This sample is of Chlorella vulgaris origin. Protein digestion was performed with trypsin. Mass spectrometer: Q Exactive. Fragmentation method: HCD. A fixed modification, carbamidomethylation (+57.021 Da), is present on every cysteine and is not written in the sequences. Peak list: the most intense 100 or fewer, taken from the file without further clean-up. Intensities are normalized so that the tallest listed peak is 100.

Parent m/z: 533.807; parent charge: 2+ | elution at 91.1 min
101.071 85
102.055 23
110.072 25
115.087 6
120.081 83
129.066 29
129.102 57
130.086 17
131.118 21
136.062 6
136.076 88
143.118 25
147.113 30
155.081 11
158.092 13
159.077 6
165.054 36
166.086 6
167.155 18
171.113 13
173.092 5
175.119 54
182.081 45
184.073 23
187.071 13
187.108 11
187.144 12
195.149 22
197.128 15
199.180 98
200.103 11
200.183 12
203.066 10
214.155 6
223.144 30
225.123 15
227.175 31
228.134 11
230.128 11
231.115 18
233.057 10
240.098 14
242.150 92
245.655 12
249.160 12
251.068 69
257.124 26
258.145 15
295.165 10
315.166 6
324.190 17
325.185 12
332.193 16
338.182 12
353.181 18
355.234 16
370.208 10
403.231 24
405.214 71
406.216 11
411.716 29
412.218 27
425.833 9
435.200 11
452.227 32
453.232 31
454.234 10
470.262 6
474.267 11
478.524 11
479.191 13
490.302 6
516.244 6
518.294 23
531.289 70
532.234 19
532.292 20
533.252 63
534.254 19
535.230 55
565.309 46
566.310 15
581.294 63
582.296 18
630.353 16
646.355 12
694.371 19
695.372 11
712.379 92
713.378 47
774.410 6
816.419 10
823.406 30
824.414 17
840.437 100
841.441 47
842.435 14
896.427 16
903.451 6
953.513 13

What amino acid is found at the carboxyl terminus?
R = arginine.

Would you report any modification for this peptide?
None.

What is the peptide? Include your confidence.
LLQFINYR (0.99)

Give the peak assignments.
175.119 [y_1]; 338.182 [y_2]; 452.227 [y_3]; 565.309 [y_4]; 712.379 [y_5]; 840.437 [y_6]; 953.513 [y_7]; 227.175 [b_2]; 355.234 [b_3]; 158.092 [y_1-17]; 435.200 [y_3-17]; 823.406 [y_6-17]; 199.180 [a_2]; 101.071 [imm. Q]; 120.081 [imm. F]; 136.076 [imm. Y]; 200.183 [a_2+i]; 566.310 [y_4+i]; 713.378 [y_5+i]; 824.414 [y_6-17+i]; 841.441 [y_6+i]

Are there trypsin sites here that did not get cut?
No, none.

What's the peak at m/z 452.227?
m/z 452.227 corresponds to y_3, i.e. the last 3 residues (NYR), charge 1+.

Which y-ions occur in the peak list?
y1, y2, y3, y4, y5, y6 and y7.

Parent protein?
Sm protein B (D9Q98_002004, A0A9D4Z0B7), residues 8 to 15.